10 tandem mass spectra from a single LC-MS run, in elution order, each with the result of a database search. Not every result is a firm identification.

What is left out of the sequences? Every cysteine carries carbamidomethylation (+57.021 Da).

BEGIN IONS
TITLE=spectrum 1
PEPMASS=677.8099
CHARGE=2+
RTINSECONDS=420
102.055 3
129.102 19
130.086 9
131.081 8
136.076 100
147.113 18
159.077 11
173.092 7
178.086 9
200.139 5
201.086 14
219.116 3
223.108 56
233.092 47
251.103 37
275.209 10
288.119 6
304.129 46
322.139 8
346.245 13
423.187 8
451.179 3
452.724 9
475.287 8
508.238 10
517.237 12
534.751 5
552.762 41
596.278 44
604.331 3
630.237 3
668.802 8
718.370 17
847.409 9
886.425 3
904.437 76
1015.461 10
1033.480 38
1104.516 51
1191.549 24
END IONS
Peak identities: none made
Candidates, best first: none found

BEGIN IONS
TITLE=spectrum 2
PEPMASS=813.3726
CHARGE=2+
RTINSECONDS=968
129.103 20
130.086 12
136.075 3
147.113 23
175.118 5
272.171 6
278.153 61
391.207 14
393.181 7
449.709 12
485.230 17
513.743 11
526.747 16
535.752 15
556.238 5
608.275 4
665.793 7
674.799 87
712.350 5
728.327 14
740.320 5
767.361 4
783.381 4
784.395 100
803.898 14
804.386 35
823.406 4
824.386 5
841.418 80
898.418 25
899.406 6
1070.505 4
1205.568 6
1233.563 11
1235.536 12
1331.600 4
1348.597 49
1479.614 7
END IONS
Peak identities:
129.103 y1-H2O
130.086 y1-NH3
136.075 immonium Y
147.113 y1
278.153 y2
391.207 b3
393.181 y3
449.709 b8^2
485.230 b9^2
526.747 b10-H2O^2
535.752 b10^2
556.238 y4
608.275 b11-H2O^2
665.793 b12-H2O^2
674.799 b12^2
712.350 b6
728.327 y6
740.320 b13^2
783.381 b7
898.418 b8
1070.505 b10
1205.568 a11
1233.563 b11
1235.536 y11
1348.597 b12
1479.614 b13
Candidates, best first:
1) AYRPSHADATYDMK	0.99
Precursor error: +0.2 ppm

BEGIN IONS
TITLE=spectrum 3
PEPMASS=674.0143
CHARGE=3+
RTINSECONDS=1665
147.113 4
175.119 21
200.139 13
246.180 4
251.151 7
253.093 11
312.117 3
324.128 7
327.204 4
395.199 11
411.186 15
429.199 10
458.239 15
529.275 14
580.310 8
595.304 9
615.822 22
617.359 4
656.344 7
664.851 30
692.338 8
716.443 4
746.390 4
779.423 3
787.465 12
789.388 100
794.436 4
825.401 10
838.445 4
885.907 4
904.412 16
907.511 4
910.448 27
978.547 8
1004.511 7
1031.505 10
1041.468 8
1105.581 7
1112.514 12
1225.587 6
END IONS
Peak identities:
175.119 y1
200.139 b2
253.093 internal HD
324.128 internal AHD
395.199 y7^2
458.239 y4
529.275 y5
615.822 b12^2
692.338 y6
789.388 y7
794.436 b8
825.401 y15^2
904.412 y8
907.511 b9
910.448 y17^2
978.547 b10
1041.468 y9
1112.514 y10
1225.587 y11
Candidates, best first:
1) AKGLGMHVIAHDPYAPADR with an M+1 precursor	0.99

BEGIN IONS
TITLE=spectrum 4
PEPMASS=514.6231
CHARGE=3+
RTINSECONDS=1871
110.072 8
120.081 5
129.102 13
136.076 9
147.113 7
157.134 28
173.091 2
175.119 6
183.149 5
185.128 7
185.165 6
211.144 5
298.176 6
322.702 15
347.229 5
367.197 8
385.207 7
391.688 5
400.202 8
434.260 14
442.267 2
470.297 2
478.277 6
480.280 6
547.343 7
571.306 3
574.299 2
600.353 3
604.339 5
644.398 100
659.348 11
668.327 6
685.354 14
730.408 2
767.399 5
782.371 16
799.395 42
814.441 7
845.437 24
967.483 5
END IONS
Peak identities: none made
Candidates, best first: none found

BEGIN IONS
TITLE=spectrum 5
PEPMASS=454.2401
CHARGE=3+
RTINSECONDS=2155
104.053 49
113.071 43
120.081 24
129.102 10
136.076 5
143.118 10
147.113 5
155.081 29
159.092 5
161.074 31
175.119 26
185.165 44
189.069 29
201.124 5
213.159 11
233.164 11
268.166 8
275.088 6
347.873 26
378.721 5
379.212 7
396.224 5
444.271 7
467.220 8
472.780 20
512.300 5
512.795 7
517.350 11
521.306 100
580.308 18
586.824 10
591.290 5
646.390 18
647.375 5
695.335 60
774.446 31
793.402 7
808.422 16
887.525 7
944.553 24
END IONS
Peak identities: none made
Candidates, best first: unidentified

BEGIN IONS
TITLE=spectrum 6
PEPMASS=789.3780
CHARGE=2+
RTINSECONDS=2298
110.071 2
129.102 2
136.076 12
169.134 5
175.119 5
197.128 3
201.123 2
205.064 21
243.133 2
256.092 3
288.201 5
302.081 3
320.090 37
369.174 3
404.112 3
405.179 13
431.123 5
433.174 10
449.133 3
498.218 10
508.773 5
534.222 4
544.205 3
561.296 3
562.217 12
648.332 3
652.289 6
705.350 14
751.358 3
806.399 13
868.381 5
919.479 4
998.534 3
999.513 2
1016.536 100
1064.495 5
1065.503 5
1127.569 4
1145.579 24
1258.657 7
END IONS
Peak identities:
175.119 y1
205.064 b2
256.092 b3-CH4SO
288.201 y2
302.081 b3-H2O
320.090 b3
369.174 b4-CH4SO
405.179 a4
433.174 b4
534.222 b5
1127.569 y11-H2O
1145.579 y11
1258.657 y12
Candidates, best first:
1) M[Oxidation]GDITPLTGSN[Deamidated]GEIR	0.70
2) none of these	0.30

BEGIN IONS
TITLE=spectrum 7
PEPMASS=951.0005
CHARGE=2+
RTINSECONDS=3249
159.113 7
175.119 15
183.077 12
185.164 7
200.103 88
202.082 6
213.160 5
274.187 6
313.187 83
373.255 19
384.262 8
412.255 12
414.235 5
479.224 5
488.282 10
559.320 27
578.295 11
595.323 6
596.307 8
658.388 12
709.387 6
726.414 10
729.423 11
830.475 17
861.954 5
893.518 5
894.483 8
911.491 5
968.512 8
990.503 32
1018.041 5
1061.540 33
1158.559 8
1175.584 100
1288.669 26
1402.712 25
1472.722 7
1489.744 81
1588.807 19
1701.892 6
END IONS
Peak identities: none made
Candidates, best first: unidentified

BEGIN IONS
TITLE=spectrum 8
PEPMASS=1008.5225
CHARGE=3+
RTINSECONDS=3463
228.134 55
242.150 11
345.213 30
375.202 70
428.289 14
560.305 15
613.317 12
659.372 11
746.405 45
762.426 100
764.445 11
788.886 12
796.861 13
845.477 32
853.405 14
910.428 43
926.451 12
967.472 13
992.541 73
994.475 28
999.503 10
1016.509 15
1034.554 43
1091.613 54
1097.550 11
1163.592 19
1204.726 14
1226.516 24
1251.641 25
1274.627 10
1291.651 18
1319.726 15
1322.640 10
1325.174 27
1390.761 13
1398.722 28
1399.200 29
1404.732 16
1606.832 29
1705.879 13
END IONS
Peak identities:
228.134 b2
345.213 y3
375.202 b3
560.305 y5
659.372 y6
746.405 y7
845.477 y8
992.541 y9
Candidates, best first:
1) NLFFSTDVEKHVAEADIIFVSVNTPTK with an M+2 precursor	0.90

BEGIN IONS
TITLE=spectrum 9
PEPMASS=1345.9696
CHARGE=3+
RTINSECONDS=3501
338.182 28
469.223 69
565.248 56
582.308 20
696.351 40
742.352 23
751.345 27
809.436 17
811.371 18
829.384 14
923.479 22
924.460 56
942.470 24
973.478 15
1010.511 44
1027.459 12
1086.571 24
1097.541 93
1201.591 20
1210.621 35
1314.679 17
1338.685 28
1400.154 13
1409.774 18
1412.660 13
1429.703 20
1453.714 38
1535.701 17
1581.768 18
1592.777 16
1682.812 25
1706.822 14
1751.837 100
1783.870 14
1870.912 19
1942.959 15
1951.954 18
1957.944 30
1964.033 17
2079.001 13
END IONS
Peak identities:
1412.660 y13-NH3
1429.703 y13
Candidates, best first:
1) ALSLTDLDNYHPEDGMVLANTTSM[Oxidation]GMQPNVEETPISK with an M+1 precursor	0.20
2) ALSLTDLDNYHPEDGM[Oxidation]VLANTTSMGMQPNVEETPISK with an M+1 precursor	0.20
3) SSGRSRGFGFITFSSAEAMNSALDTM[Oxidation]NEVELEGRPLR	0.20
4) none of these	0.40

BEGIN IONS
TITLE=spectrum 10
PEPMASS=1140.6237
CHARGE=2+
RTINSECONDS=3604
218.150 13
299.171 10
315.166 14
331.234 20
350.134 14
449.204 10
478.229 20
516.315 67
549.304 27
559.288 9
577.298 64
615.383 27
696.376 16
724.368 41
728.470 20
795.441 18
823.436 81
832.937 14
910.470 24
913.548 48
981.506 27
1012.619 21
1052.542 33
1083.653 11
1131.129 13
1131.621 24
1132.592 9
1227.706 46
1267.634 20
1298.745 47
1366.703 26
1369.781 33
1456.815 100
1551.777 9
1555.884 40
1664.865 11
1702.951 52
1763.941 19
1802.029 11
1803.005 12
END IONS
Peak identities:
218.150 y2
299.171 internal GQI
315.166 internal SGAV
331.234 y3
516.315 y5
615.383 y6
728.470 y7
795.441 a7
823.436 b7
832.937 b17^2
910.470 b8
913.548 y9
981.506 b9
1012.619 y10
1052.542 b10
1083.653 y11
1131.129 p-H2O^2
1131.621 p-NH3^2
1227.706 y13
1267.634 b13
1298.745 y14
1366.703 b14
1369.781 y15
1456.815 y16
1551.777 b16
1664.865 b17
1763.941 b18
Candidates, best first:
1) KGDYVFISAASGAVGQIVGQLAK with an M+1 precursor	0.99

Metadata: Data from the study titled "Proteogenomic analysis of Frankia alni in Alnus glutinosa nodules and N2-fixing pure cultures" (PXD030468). Sample conditions: organism: Frankia alni; strain: ACN14a. enzyme=trypsin. The mass spectrometer used for acquisition was Q Exactive HF.